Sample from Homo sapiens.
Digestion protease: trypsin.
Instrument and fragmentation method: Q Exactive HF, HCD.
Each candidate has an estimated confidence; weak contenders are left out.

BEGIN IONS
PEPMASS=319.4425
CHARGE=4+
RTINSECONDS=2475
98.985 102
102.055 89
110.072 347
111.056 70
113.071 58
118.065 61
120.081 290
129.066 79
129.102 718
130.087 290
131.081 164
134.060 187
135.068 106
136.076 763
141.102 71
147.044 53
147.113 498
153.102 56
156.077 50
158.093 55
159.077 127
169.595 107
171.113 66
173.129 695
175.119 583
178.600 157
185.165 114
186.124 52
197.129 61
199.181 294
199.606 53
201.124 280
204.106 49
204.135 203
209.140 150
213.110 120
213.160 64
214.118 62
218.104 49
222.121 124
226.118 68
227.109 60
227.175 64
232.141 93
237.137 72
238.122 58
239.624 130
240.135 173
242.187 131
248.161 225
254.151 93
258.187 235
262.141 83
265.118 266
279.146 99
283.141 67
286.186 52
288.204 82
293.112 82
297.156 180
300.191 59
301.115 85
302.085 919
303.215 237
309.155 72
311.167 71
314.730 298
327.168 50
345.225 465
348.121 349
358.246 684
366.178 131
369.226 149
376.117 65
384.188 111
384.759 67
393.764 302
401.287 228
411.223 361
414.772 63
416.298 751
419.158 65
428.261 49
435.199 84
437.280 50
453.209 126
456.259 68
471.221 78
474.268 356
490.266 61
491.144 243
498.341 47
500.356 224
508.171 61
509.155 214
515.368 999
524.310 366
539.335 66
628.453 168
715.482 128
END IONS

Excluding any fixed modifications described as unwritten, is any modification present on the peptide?
Negative.

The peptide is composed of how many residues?
Peptide length = 12 residues.

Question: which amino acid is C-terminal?
That is arginine (R).

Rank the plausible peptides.
EKGSSASLVLKR, 99%

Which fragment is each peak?
| m/z | ion |
|---|---|
| 102.055 | a1 |
| 158.093 | y1-NH3 |
| 175.119 | y1 |
| 240.135 | b2-H2O |
| 258.187 | y4^2+ |
| 286.186 | y2-NH3 |
| 297.156 | b3-H2O |
| 300.191 | int(SLV) |
| 303.215 | y2 |
| 314.730 | y5^2+ |
| 358.246 | y6^2+ |
| 384.188 | b4-H2O |
| 384.759 | y7-H2O^2+ |
| 393.764 | y7^2+ |
| 416.298 | y3 |
| 437.280 | y8^2+ |
| 471.221 | b5-H2O |
| 498.341 | y4-NH3 |
| 515.368 | y4 |
| 628.453 | y5 |
| 715.482 | y6 |

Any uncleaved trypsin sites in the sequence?
2 (after K2 and K11).

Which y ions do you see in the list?
y1, y2, y3, y4, y5, y6, y7 and y8.